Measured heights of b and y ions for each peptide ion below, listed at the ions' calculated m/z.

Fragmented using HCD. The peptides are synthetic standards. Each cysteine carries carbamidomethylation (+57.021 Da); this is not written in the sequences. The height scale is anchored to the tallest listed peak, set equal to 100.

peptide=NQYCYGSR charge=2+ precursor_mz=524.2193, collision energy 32
175.119		6 "y1"
243.109		32 "b2"
262.151		4 "y2"
319.172		28 "y3"
321.637		2 "y5++"
406.172		8 "b3"
467.198		1 "y7++"
482.236		36 "y4"
642.266		60 "y5"
805.330		100 "y6"
933.388		3 "y7"

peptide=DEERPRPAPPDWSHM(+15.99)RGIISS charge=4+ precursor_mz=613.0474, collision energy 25
106.050		40 "y1"
193.082		44 "y2"
245.077		12 "b2"
306.166		9 "y3"
390.208		9 "y7++"
458.737		13 "y8++"
502.253		6 "y9++"
557.594		9 "b14+++"
595.293		51 "y10++"
630.802		82 "b11++"
677.646		9 "b17+++"
715.341		58 "b18+++"
723.842		10 "b12++"
753.036		100 "b19+++"
767.358		23 "b13++"
779.408		10 "y7"
782.047		35 "b20+++"

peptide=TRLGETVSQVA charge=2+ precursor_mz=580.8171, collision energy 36
189.123		21 "y2"
258.156		5 "b2"
317.182		1 "y3"
329.680		6 "b6++"
371.240		1 "b3"
379.214		6 "b7++"
404.214		1 "y4"
422.730		7 "b8++"
428.262		2 "b4"
486.759		1 "b9++"
536.293		2 "b10++"
557.304		23 "b5"
658.352		66 "b6"
757.420		50 "b7"
844.452		27 "b8"
972.511		100 "b9"
1071.579		1 "b10"

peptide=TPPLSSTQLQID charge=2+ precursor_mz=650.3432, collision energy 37
134.045		53 "y1"
199.108		72 "b2"
247.129		65 "y2"
296.160		33 "b3"
409.245		18 "b4"
496.277		14 "b5"
583.309		19 "b6"
684.356		26 "b7"
812.415		100 "b8"
925.499		34 "b9"

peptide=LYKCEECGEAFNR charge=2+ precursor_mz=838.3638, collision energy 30
175.119		8 "y1"
289.162		10 "y2"
436.230		9 "y3"
507.267		13 "y4"
565.280		12 "b4"
693.331		13 "y6"
700.290		100 "y11++"
781.822		21 "y12++"
853.362		27 "y7"
982.405		27 "y8"
983.396		9 "b7"
1111.447		33 "y9"
1240.497		6 "b10"
1271.478		82 "y10"
1399.573		21 "y11"

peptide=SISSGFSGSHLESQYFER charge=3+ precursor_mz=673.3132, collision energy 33
175.119		65 "y1"
201.123		73 "b2"
226.119		15 "y3++"
451.230		12 "y3"
604.788		22 "y9++"
648.304		10 "y10++"
676.815		12 "y11++"
720.331		38 "y12++"
793.865		16 "y13++"
822.376		61 "y14++"
829.384		28 "y6"
865.892		39 "y15++"
909.408		100 "y16++"
958.427		39 "y7"
1071.510		28 "y8"
1208.569		11 "y9"
1352.623		12 "y11"

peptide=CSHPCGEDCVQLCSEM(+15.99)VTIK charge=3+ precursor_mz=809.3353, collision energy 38
147.113		88 "y1"
248.070		18 "b2"
260.197		13 "y2"
361.245		67 "y3"
385.129		50 "b3"
414.642		14 "b7++"
472.155		49 "b8++"
607.348		14 "y5"
642.212		21 "b5"
699.234		18 "b6"
823.423		55 "y7"
828.276		42 "b7"
943.303		96 "b8"
983.454		66 "y8"
1096.538		17 "y9"
1103.334		100 "b9"

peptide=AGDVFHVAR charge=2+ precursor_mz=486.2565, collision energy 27
129.066		9 "b2"
175.119		11 "y1"
241.645		14 "y4++"
244.093		60 "b3"
246.156		17 "y2"
343.161		18 "b4"
345.224		27 "y3"
364.714		26 "y6++"
422.227		29 "y7++"
450.738		44 "y8++"
482.283		78 "y4"
490.230		7 "b5"
627.289		11 "b6"
629.352		100 "y5"
726.357		7 "b7"
728.420		14 "y6"
797.394		4 "b8"
843.447		11 "y7"
900.469		6 "y8"

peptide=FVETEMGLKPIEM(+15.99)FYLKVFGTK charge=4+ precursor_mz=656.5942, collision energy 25
147.113		2 "y1"
247.144		23 "b2"
376.187		2 "b3"
530.286		1 "y13+++"
629.686		2 "y16+++"
673.367		3 "y17+++"
716.381		2 "y18+++"
750.063		15 "y19+++"
792.498		1 "y7"
793.078		100 "y20+++"
794.926		6 "y13++"
826.100		15 "y21+++"
826.421		19 "b21+++"
858.973		2 "y14++"
944.026		3 "y16++"
955.561		1 "y8"
1009.546		2 "y17++"
1074.068		1 "y18++"
1124.591		1 "y19++"

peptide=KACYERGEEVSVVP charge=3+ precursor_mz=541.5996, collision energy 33
116.071		100 "y1"
200.139		3 "b2"
215.139		6 "y2"
497.724		3 "b8++"
562.245		14 "b9++"
611.780		18 "b10++"
655.296		61 "b11++"
704.830		24 "b12++"
754.364		2 "b13++"
1123.484		2 "b9"
1222.552		2 "b10"
1309.584		3 "b11"

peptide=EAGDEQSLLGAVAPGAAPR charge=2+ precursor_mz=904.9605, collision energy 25
175.119		1 "y1"
201.087		1 "b2"
258.108		3 "b3"
272.172		16 "y2"
343.209		11 "y3"
373.135		6 "b4"
414.246		1 "y4"
471.267		3 "y5"
502.178		5 "b5"
568.320		84 "y6"
630.237		8 "b6"
639.357		63 "y7"
717.269		6 "b7"
738.426		29 "y8"
809.463		20 "y9"
830.353		15 "b8"
866.484		100 "y10"
943.437		14 "b9"
979.568		51 "y11"
1000.458		3 "b10"
1071.495		7 "b11"
1092.652		13 "y12"
1170.564		8 "b12"
1179.684		18 "y13"
1241.601		7 "b13"
1307.743		6 "y14"
1436.786		1 "y15"
1466.712		1 "b16"
1537.749		1 "b17"

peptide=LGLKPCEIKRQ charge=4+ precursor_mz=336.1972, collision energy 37
147.076		7 "y1"
171.113		10 "b2"
272.682		4 "y4++"
303.178		17 "y2"
417.219		24 "y6++"
431.272		49 "y3"
465.745		52 "y7++"
529.792		8 "y8++"
544.357		43 "y4"
673.399		61 "y5"
833.430		100 "y6"
930.483		44 "y7"

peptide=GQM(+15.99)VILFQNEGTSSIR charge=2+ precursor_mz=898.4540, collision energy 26
175.119		6 "y1"
186.087		13 "b2"
288.203		3 "y2"
333.123		43 "b3"
375.235		6 "y3"
432.191		46 "b4"
462.267		8 "y4"
545.275		41 "b5"
563.315		4 "y5"
569.778		1 "y10++"
620.336		21 "y6"
626.320		1 "y11++"
658.359		24 "b6"
682.862		2 "y12++"
749.379		11 "y7"
805.428		16 "b7"
805.914		8 "y14++"
863.422		36 "y8"
933.486		5 "b8"
991.480		54 "y9"
1047.529		2 "b9"
1138.549		94 "y10"
1176.572		3 "b10"
1233.593		2 "b11"
1251.633		100 "y11"
1334.641		1 "b12"
1364.717		41 "y12"
1463.785		12 "y13"
1610.821		1 "y14"